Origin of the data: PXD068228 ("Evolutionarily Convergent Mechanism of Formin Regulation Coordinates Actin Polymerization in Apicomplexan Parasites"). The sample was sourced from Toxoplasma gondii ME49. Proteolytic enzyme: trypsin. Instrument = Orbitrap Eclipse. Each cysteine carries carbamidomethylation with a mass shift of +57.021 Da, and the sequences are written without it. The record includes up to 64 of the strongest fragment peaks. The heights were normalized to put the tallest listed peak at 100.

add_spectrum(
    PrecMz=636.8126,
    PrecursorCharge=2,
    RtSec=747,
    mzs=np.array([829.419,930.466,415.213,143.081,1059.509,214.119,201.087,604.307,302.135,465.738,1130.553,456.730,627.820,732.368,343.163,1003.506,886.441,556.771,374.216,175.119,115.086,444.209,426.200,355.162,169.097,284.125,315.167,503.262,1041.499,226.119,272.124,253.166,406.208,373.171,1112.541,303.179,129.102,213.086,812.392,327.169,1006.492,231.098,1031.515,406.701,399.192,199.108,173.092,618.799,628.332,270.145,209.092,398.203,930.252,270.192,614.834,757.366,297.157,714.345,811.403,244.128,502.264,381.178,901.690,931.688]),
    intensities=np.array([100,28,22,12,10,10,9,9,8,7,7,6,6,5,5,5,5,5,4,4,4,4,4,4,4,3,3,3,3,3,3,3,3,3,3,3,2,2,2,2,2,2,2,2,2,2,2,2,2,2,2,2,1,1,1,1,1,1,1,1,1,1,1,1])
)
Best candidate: AAAETPQTEAQR (99%)
Modifications: none
Formula: C51H85N17O21
Precursor error: +0.0 ppm
Backbone bonds with an ion: 10 of 11
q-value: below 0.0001
Species: Toxoplasma gondii
Measured neutral mass: 1271.611 Da
Interpreted peaks: a2 115.086; b2 143.081; internal AE-28 173.092; y1 175.119; internal TP 199.108; internal AE 201.087; internal ET-18 213.086; b3 214.119; internal PQ 226.119; internal ET 231.098; internal AAE 272.124; internal AET-18 284.125; internal AET 302.135; y2 303.179; a4 315.167; internal TPQ 327.169; b4 343.163; internal AAET 373.171; y3 374.216; internal AETP 399.192; y7-18(2+) 406.208; y7-17(2+) 406.701; y7(2+) 415.213; b5-18 426.200; b5 444.209; y8-18(2+) 456.730; y8(2+) 465.738; y4 503.262; y10-18(2+) 556.771; y5 604.307; y6 732.368; y7-18 811.403; y7-17 812.392; y7 829.419; y8 930.466; y9-18 1041.499; y9 1059.509; y10-18 1112.541; y10 1130.553